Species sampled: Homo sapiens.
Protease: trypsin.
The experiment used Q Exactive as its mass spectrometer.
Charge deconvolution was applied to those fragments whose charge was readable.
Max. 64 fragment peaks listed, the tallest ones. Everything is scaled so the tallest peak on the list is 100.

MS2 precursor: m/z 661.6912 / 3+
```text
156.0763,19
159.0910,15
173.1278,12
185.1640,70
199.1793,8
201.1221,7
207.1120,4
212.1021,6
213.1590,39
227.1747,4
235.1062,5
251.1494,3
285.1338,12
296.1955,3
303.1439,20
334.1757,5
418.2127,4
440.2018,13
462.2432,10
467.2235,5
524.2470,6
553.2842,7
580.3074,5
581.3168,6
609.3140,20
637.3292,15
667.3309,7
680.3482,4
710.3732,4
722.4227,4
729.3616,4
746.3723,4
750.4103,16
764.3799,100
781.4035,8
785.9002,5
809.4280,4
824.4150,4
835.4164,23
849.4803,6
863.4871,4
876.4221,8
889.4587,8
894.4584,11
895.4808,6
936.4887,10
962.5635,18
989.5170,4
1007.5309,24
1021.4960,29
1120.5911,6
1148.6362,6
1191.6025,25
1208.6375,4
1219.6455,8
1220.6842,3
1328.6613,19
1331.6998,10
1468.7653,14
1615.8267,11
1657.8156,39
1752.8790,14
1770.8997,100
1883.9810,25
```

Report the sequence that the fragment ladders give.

Precursor neutral mass is 1982.052 Da (m/z 661.6912, charge state 3+).

y-ion ladder, read starting at the C-terminus, from H2O plus a proton (19.018):
y1 156.0763: +137.0585 = H
y2 303.1439: +147.0676 = F
y3 440.2018: +137.0579 = H
y4 553.2842: +113.0824 = L/I
y5 667.3309: +114.0467 = N
y6 764.3799: +97.0490 = P
y7 835.4164: +71.0365 = A
y8 1021.4960: +186.0796 = W
y10 1191.6025: +170.1065 = a gap that may be A + V, or G + L/I (this step gives no order)
y11 1328.6613: +137.0588 = H
y? 1657.8156: +329.1543 = a stretch of undetermined residues
y? 1770.8997: +113.0841 = L/I
y? 1883.9810: +113.0813 = L/I
Subtract the last y ion from the whole peptide (MH+): 99.08 = V

We read the b series from the N-terminus, starting from a proton (1.007):
b2 213.1590: +212.1517 = a gap that may be L/I + V (this step gives no order)
b? 849.4803: +636.3213 = a stretch of undetermined residues
b? 962.5635: +113.0832 = L/I
b? 1148.6362: +186.0727 = W

The complement of y 1191.6025 lies 57.02 from b 849.4803: G

That gives VLL{329.1543}HGLWAPNLHFH; these steps do not settle the rest. Read L as L or I.

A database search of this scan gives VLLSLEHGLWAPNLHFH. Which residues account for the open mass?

329.1543: SLE, 329.159 by calculation
The peptide's calculated mass is 1982.053 Da.

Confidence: 99%
Annotated peaks: 156.0763 = y1 | 159.0910 = imm(W) | 173.1278 = internal LS-CO | 185.1640 = a2 | 199.1793 = internal LL-CO | 201.1221 = internal LS | 212.1021 = internal PN | 213.1590 = b2 | 227.1747 = internal LL | 251.1494 = internal LH | 285.1338 = y2-H2O | 303.1439 = y2 | 418.2127 = y7(2+) | 440.2018 = y3 | 462.2432 = internal PNLH | 467.2235 = internal SLEH | 553.2842 = y4 | 609.3140 = internal PNLHF | 667.3309 = y5 | 729.3616 = y12(2+) | 764.3799 = y6 | 785.9002 = y13(2+) | 835.4164 = y7 | 849.4803 = b8 | 962.5635 = b9 | 1021.4960 = y8 | 1148.6362 = b10 | 1191.6025 = y10 | 1328.6613 = y11 | 1657.8156 = y14 | 1752.8790 = y15-H2O | 1770.8997 = y15 | 1883.9810 = y16